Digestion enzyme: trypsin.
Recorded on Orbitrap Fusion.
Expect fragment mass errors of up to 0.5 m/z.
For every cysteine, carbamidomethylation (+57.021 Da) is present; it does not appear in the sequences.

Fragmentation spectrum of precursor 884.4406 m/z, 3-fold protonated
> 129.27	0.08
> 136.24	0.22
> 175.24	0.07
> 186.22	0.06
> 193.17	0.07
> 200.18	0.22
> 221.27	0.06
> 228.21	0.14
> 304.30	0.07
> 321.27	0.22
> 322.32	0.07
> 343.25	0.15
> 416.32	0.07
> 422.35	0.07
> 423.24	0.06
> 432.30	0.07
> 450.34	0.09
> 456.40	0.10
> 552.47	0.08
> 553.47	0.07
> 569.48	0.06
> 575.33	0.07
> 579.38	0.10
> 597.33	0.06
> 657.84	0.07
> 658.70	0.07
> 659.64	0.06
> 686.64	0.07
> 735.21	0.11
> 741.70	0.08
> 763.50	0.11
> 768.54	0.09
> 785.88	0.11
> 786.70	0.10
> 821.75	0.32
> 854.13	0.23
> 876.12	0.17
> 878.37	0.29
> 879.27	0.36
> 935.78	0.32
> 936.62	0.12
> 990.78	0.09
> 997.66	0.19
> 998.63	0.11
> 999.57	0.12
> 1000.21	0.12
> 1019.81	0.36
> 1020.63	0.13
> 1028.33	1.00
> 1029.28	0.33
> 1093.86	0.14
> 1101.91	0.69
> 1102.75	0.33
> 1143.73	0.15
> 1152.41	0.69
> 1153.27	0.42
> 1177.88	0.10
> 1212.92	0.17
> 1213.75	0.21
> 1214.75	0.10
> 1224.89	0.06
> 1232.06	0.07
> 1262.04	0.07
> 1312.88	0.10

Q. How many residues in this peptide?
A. Residue count: 25.

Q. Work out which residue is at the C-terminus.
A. Arginine, i.e. R.

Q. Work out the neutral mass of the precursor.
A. 2650.300 Da, the result of (m/z minus 1.00728) times 3.

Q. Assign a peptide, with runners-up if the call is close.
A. {"GAGYTFGQDIAAQFNHNNGLSLISR": "99%"}

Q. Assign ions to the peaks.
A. 129.27 is b2; 136.24 is Imm-Y; 175.24 is y1; 186.22 is b3; 432.30 is b5-H2O; 450.34 is b5; 575.33 is y5; 579.38 is b6-H2O; 597.33 is b6; 686.64 is y12^2+; 768.54 is y21^3+; 785.88 is y14^2+; 821.75 is y15^2+; 879.27 is b9-H2O; 935.78 is y17^2+; 999.57 is y18^2+; 1028.33 is y19^2+; 1101.91 is y20^2+; 1152.41 is y21^2+ or b12; 1262.04 is y23^2+